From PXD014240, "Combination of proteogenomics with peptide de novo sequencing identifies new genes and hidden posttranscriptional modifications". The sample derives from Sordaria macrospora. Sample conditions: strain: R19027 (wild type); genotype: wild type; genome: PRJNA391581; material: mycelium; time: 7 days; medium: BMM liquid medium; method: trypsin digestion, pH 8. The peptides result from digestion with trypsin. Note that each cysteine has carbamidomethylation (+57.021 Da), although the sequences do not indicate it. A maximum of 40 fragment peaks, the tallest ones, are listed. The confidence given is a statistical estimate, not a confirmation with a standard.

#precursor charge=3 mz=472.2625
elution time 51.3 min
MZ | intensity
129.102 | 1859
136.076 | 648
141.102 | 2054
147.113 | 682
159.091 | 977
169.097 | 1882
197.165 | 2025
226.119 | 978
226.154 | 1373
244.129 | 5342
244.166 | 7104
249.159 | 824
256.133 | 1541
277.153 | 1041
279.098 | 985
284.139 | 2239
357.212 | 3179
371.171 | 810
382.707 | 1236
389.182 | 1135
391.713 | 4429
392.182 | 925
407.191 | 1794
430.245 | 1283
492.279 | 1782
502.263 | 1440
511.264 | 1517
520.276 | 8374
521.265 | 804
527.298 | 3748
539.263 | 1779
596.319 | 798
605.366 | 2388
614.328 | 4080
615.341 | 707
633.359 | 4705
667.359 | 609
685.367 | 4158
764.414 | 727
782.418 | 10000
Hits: {"KDYLIPASPWPK": 0.99}
Chemical formula: C69H103N15O17
Mass error: +0.0 ppm
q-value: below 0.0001
Source protein: S-adenosyl-L-methionine-dependent methyltransferase (SMACR_06301, A0A8S8Z9E5)
Residues: 303-314
Protein's organism: Sordaria macrospora
Observed mass: 1413.766 Da
Residues the ladder does not order: K1-D2
Peak identities: 129.10 is y1-H2O, 136.08 is Imm-Y, 141.10 is int. PA-CO, 147.11 is y1, 159.09 is Imm-W, 169.10 is int. PA, 226.12 is b2-H2O, 226.15 is y2-H2O, 244.13 is b2, 244.17 is y2, 249.16 is int. YL-CO, 277.15 is int. YL, 279.10 is int. DY, 284.14 is int. PW, 371.17 is int. SPW, 382.71 is y7-H2O++, 389.18 is b3-H2O, 391.71 is y7++, 392.18 is int. DYL, 407.19 is b3, 430.25 is y3, 492.28 is a4, 502.26 is b4-H2O, 520.28 is b4, 527.30 is y4, 539.26 is int. PASPW, 596.32 is y5-H2O, 605.37 is a5, 614.33 is y5, 633.36 is b5, 667.36 is y6-H2O, 685.37 is y6, 764.41 is y7-H2O, 782.42 is y7